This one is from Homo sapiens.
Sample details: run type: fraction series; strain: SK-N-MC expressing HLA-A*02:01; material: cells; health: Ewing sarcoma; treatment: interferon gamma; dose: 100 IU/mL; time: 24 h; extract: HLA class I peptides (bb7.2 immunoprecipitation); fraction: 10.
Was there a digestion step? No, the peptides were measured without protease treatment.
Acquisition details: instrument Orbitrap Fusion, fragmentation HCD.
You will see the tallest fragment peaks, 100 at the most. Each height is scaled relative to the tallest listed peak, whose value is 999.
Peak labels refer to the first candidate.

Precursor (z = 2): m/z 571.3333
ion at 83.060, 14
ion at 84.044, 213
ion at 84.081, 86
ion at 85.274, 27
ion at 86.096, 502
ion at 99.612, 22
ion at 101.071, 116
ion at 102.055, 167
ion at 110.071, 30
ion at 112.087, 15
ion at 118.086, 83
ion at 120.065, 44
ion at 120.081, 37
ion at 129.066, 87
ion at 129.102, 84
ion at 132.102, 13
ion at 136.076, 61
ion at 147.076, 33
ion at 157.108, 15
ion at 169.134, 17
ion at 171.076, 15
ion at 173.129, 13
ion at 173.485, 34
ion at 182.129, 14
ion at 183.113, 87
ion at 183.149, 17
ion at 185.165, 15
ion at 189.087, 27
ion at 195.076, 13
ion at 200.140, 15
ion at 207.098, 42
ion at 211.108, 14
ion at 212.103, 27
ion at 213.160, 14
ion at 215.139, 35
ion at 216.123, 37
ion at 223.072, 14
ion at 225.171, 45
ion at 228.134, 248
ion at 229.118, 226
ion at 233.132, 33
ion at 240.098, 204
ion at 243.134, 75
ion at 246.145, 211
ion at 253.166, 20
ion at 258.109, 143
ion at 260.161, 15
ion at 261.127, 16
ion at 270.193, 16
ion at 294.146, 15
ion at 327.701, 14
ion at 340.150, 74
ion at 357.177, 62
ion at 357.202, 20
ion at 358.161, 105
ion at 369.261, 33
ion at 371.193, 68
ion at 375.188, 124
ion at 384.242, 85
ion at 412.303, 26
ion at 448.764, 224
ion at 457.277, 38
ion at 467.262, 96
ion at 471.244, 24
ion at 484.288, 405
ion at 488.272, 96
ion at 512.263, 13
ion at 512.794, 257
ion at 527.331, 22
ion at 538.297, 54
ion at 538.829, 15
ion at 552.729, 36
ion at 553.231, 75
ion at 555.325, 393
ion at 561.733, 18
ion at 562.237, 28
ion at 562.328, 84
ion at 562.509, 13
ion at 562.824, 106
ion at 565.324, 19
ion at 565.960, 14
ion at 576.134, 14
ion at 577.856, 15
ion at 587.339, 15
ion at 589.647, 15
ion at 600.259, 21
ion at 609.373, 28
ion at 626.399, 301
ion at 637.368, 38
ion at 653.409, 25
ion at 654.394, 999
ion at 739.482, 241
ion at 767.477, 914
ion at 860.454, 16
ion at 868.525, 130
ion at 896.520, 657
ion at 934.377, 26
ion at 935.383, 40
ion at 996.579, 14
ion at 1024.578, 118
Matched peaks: 654.394: b6, 767.477: b7, 896.520: b8, 86.096: imm L/I, 484.288: b4, 555.325: b5, 626.399: a6, 512.794: b9^2, 228.134: y2-18, 739.482: a7, 229.118: y2-17, 448.764: b8^2, 84.044: imm E-18, 246.145: y2, 240.098: int(EQ-18), 102.055: imm E, 258.109: int(EQ), 868.525: a8, 375.188: y3, 1024.578: b9, 101.071: imm Q, 562.824: p-17^2, 358.161: y3-17, 488.272: y4, 467.262: b4-17, 384.242: b7^2, 562.328: p-18^2, 118.086: y1, 243.134: int(IE), 371.193: int(IEQ), 357.177: y3-18, 538.297: b5-17, 637.368: b6-17, 215.139: int(IE-28), 369.261: b3, 471.244: y4-17, 527.331: a5, 253.166: b2-17, 270.193: b2, 587.339: y5, 185.165: int(IV-28), 112.087: imm R-17, 213.160: int(IV), 996.579: a9, 327.701: b6^2
Interpretation: RIVDAVIEQV, confident, 99%
Chemical formula: C50H88N14O16; Monoisotopic mass: 1140.6503 Da; Precursor error: +1.6 ppm; Explained intensity: 83%; Bonds covered: 8 of 9; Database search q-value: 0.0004; Protein match: A-kinase anchor protein 13 (AKAP13, Q12802); Location: 1254-1263; Species: Homo sapiens; Residues whose order the peaks leave open: R1-I2